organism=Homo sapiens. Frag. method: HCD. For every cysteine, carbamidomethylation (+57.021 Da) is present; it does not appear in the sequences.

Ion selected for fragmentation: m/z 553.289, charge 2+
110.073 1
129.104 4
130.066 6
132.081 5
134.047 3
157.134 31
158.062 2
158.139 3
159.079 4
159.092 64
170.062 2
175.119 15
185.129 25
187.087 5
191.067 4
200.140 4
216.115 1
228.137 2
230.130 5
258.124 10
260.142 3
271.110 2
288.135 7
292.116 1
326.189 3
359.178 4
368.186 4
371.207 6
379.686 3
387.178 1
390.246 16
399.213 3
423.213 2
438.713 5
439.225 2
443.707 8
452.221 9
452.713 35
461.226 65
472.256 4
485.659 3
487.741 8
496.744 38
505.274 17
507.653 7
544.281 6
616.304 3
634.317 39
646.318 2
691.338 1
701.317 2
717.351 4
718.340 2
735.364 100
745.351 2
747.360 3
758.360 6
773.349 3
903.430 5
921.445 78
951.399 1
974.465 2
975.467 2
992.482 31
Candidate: IAWTEDSKR - 99%
Chemical formula: C48H76N14O16
Theoretical neutral mass: 1104.5564 Da
Matched intensity: 86%
Protein: WD repeat-containing protein 1 (WDR1, O75083)
Protein's organism: Homo sapiens
Precursor neutral mass: 1104.563 Da
Matched peaks: 157.134 a2, 158.139 a2+i, 159.092 imm(W), 175.119 y1, 185.129 b2, 230.130 int AW-CO, 258.124 int AW, 260.142 int WT-CO, 288.135 int WT, 359.178 y6-H2O^2, 368.186 y6^2, 371.207 b3, 390.246 y3, 452.221 y7-H2O^2, 452.713 y7-NH3^2, 461.226 y7^2, 472.256 b4, 487.741 y8-H2O^2, 496.744 y8^2, 505.274 y4, 544.281 parent-H2O^2, 616.304 y5-H2O, 634.317 y5, 717.351 y6-H2O, 718.340 y6-NH3, 735.364 y6, 903.430 y7-H2O, 921.445 y7, 974.465 y8-H2O, 975.467 y8-H2O+i, 992.482 y8